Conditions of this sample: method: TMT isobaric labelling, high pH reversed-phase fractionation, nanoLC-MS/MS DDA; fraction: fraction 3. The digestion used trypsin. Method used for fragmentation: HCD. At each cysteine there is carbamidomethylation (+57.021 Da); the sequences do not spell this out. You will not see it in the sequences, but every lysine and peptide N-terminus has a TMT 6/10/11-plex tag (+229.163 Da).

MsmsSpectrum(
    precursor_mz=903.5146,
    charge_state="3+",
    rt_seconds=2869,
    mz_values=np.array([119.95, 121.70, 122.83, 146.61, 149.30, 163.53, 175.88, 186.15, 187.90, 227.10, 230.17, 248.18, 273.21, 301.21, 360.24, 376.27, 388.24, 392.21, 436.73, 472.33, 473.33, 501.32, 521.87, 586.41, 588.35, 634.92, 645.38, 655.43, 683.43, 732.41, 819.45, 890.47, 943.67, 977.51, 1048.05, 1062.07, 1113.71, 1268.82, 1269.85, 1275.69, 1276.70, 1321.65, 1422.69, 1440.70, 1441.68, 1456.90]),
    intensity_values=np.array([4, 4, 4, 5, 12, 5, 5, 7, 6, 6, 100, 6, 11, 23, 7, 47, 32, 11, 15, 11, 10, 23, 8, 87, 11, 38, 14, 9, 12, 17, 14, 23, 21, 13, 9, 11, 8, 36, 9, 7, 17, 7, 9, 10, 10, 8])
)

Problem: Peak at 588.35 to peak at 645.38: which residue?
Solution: Taking the difference yields 57.03, in agreement with glycine (G), residue mass 57.02.

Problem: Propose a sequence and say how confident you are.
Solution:
1) ASISGSSASSTSSTPEVKPLK (confidence 99%)

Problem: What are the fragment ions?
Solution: internal PE 227.10, whole tag 230.17, a1 273.21, b1 301.21, a2 360.24, y1 376.27, b2 388.24, y4++ 472.33, a3 473.33, b3 501.32, y5++ 521.87, y3 586.41, b4 588.35, y7++ 634.92, b5 645.38, internal PEVK 683.43, b6 732.41, b7 819.45, b8 890.47, y4 943.67, b9 977.51, b18++ 1062.07, y7 1268.82, b13-H2O 1321.65, b14-H2O 1422.69, b14 1440.70, y9 1456.90

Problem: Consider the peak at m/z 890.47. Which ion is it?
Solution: m/z 890.47 is due to b8, that is, the first 8 residues (ASISGSSA), charge 1+.